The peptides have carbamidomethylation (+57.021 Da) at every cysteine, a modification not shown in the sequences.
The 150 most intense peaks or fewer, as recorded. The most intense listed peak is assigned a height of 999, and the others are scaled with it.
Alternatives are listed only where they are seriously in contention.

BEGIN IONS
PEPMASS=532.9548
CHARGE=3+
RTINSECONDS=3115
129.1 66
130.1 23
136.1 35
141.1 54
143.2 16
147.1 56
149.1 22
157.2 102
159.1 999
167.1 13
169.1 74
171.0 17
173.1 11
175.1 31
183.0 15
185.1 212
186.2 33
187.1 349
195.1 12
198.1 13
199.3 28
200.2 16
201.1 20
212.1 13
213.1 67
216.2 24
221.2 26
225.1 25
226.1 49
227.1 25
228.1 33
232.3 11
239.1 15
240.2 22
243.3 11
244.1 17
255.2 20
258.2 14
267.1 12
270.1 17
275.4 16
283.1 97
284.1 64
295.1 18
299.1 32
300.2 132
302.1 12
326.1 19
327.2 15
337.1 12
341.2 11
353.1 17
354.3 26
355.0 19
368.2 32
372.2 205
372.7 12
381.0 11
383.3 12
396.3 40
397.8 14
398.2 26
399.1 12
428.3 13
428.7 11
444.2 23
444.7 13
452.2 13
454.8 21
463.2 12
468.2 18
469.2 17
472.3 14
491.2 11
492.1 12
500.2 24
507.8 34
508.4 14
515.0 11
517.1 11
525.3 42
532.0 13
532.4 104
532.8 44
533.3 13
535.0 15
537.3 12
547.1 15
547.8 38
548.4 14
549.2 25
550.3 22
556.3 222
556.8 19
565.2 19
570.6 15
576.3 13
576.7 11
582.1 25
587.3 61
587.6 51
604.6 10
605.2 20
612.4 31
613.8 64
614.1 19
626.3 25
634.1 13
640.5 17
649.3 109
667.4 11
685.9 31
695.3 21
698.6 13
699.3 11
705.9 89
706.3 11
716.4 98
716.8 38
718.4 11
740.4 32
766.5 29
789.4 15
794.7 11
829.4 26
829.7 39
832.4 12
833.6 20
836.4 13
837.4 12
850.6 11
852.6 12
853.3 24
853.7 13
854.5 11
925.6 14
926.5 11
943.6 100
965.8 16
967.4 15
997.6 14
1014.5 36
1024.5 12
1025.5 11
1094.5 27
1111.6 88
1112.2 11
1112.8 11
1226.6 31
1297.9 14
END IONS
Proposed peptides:
- SVLADPANLESKPQK [very high, 99%]
Monoisotopic mass: 1595.8519 Da
Explained intensity: 49%
Bonds covered: 11 of 14
Source protein: Acetyl-CoA carboxylase (AB1Y20_000719, A0AB34K683)
Precursor neutral mass: 1595.843 Da
Residues whose order the peaks leave open: S1-V2, N8-L9, P13-Q14
Peak annotations: [(147.1, "y(1)"), (372.2, "y(3)"), (500.2, "y(4)"), (587.3, "y(5)"), (716.4, "y(6)"), (943.6, "y(8)"), (1014.5, "y(9)"), (507.8, "y(9) 2+"), (1111.6, "y(10)"), (556.3, "y(10) 2+"), (1226.6, "y(11)"), (649.3, "y(12) 2+"), (705.9, "y(13) 2+"), (187.1, "b(2)"), (300.2, "b(3)"), (129.1, "y(1)-H2O"), (169.1, "b(2)-H2O"), (159.1, "a(2)"), (283.1, "b(3)-NH3 or b(6)-H2O 2+")]

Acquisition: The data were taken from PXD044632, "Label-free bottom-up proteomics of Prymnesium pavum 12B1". The sample originates from Prymnesium parvum. Experimental condition: strain: 12B1; material: lyophilized cell pellet; extract: tryptic peptides (urea/SDS lysate). The digest was prepared with trypsin. Which instrument and fragmentation? Orbitrap Fusion and HCD. MS2 resolution: low (0.5 m/z tolerance).